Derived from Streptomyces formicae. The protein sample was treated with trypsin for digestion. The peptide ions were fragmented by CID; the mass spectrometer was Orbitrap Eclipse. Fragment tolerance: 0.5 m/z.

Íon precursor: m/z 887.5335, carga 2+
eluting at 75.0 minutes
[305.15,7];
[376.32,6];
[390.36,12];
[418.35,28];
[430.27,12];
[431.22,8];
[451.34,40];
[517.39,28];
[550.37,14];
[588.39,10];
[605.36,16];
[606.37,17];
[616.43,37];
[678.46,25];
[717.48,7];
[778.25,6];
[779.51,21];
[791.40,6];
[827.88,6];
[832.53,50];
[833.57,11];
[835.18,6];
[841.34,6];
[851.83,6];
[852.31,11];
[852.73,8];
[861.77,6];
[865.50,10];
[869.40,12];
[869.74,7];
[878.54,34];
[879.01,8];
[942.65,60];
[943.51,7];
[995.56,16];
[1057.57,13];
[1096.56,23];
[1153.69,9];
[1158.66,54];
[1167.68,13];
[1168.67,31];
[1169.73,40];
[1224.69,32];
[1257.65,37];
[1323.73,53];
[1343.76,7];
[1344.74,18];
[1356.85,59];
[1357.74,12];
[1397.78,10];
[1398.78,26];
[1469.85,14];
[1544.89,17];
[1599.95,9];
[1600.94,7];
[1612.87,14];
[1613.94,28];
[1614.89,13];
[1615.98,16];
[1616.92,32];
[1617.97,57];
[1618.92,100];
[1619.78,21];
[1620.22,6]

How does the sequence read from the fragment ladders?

Taking the precursor at m/z 887.5335 with its charge of 2+, we get a neutral mass of 1773.052 Da.

The y series goes from the C-terminus, and its starting value is water plus a proton (19.018):
y1 451.34: +432.32 = K(+304.21)
y2 550.37: +99.03 = V
y(n) 678.46: +128.09 = a gap consistent with Q, or A + G
y(n) 779.51: +101.05 = T
y(n) 942.65: +163.14 = Y
y(n) 1057.57: +114.92 = D
y(n) 1158.66: +101.09 = T
y(n) 1257.65: +98.99 = V
y(n) 1356.85: +99.20 = V
Last y ion to whole peptide (MH+): 417.21 = L/I with the terminal +304.21

b series (read from the N-terminus; start 1.007, a proton):
b1 418.35: +417.34 = L/I with the terminal +304.21
b2 517.39: +99.04 = V
b3 616.43: +99.04 = V
b4 717.48: +101.05 = T
b5 832.53: +115.05 = D
b6 995.56: +163.03 = Y
b7 1096.56: +101.00 = T
b8 1153.69: +57.13 = G
b9 1224.69: +71.00 = A
b10 1323.73: +99.04 = V
From: last b ion; to: whole peptide (MH+ - H2O); difference: 432.32 = K(+304.21)

Matched peptide: [+304.2071]-IVVTDYTGAVK[+304.2071]. Calculated mass: 1773.053 Da. The masses do not tell L from I, so that choice is not read from the ladders.

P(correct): 0.99
Marked peaks:
a1: 390.36
b1: 418.35
y1: 451.34
b2: 517.39
y2: 550.37
a3: 588.39
b3: 616.43
y4: 678.46
b4: 717.48
y5: 779.51
b5: 832.53
b5 isotope: 833.57
precursor-H2O²⁺: 878.54
y6: 942.65
y6 isotope: 943.51
b6: 995.56
y7: 1057.57
b7: 1096.56
b8: 1153.69
y8: 1158.66
b9: 1224.69
y9: 1257.65
b10: 1323.73
y10: 1356.85
y10 isotope: 1357.74